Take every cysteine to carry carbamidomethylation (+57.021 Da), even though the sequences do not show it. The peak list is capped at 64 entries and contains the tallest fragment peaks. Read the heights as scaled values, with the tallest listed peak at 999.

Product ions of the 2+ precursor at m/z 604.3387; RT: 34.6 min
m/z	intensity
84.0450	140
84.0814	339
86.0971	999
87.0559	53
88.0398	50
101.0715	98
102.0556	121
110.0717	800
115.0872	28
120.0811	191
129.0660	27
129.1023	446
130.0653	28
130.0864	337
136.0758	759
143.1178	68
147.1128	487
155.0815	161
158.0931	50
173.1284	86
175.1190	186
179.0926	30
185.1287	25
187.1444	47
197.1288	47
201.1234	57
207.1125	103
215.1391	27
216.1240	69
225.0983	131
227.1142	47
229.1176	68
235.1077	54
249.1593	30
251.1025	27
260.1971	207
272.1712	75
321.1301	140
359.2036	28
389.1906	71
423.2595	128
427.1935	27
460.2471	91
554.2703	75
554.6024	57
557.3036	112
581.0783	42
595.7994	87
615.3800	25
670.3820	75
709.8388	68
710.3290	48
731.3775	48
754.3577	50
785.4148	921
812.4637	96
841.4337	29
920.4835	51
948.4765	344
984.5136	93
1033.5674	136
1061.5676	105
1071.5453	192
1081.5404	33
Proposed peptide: SREALLDYLK, 99%
Mods: none
Elemental formula: C54H90N14O17
Monoisotopic mass: 1206.6608 Da
Matched intensity: 62%
Bond coverage: 5 of 9
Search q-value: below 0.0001
Neutral mass: 1206.663 Da
Residues the ladder does not order: S1-L5
Fragment annotation:
84.0450	140	imm. E-H2O
84.0814	339	imm. K-NH3
86.0971	999	imm. L/I
87.0559	53	unknown
88.0398	50	imm. D
101.0715	98	unknown
102.0556	121	imm. E
110.0717	800	unknown
115.0872	28	unknown
120.0811	191	unknown
129.0660	27	unknown
129.1023	446	y1-H2O
130.0653	28	unknown
130.0864	337	y1-NH3
136.0758	759	imm. Y
143.1178	68	unknown
147.1128	487	y1
155.0815	161	unknown
158.0931	50	unknown
173.1284	86	unknown
175.1190	186	unknown
179.0926	30	unknown
185.1287	25	int(AL)
187.1444	47	unknown
197.1288	47	unknown
201.1234	57	int(LD-CO)
207.1125	103	unknown
215.1391	27	unknown
216.1240	69	unknown
225.0983	131	unknown
227.1142	47	b2-NH3
229.1176	68	int(LD)
235.1077	54	unknown
249.1593	30	unknown
251.1025	27	unknown
260.1971	207	y2
272.1712	75	unknown
321.1301	140	unknown
359.2036	28	unknown
389.1906	71	unknown
423.2595	128	y3
427.1935	27	b4-NH3
460.2471	91	unknown
554.2703	75	unknown
554.6024	57	unknown
557.3036	112	b5
581.0783	42	unknown
595.7994	87	unknown
615.3800	25	unknown
670.3820	75	b6
709.8388	68	unknown
710.3290	48	unknown
731.3775	48	unknown
754.3577	50	unknown
785.4148	921	b7
812.4637	96	unknown
841.4337	29	unknown
920.4835	51	a8
948.4765	344	b8
984.5136	93	unknown
1033.5674	136	a9
1061.5676	105	b9
1071.5453	192	unknown
1081.5404	33	unknown

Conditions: Enzymatic digestion was performed using trypsin. Tandem mass spectra were obtained on Q Exactive HF by means of HCD fragmentation.